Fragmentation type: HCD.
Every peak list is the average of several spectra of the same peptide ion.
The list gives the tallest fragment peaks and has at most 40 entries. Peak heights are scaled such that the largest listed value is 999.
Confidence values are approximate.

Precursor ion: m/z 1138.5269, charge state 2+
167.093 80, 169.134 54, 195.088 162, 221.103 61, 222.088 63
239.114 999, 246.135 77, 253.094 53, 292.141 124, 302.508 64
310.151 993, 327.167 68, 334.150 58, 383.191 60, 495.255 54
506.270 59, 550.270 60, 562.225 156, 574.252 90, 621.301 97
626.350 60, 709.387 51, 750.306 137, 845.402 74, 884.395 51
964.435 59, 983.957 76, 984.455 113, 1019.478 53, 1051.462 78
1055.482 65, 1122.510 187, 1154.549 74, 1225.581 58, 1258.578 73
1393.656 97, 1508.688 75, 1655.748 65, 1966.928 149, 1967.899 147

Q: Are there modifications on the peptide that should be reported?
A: No modifications to list.

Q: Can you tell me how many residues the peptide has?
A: Length: 22 residues.

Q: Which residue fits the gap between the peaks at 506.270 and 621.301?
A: The step is 115.031; aspartate (D) has residue mass 115.027 and matches it.

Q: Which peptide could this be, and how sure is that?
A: THAPVDFDTAVASTITSHDAGY (0.99)

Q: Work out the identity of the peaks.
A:
| m/z | ion |
|---|---|
| 562.225 | y5 |
| 750.306 | y7 |
| 964.435 | y9 |
| 1051.462 | y10 |
| 1122.510 | y11 |
| 1393.656 | y14 |
| 1508.688 | y15 |
| 1655.748 | y16 |
| 239.114 | b2 |
| 310.151 | b3 |
| 506.270 | b5 |
| 621.301 | b6 |
| 984.455 | b9 |
| 1055.482 | b10 |
| 1154.549 | b11 |
| 1225.581 | b12 |
| 1966.928 | b19 |
| 983.957 | b19++ |
| 1019.478 | b20++ |
| 221.103 | b2-H2O |
| 292.141 | b3-H2O |
| 253.094 | internal HD |
| 383.191 | internal APVD |
| 574.252 | internal PVDFD |
| 1967.899 | b19 13C |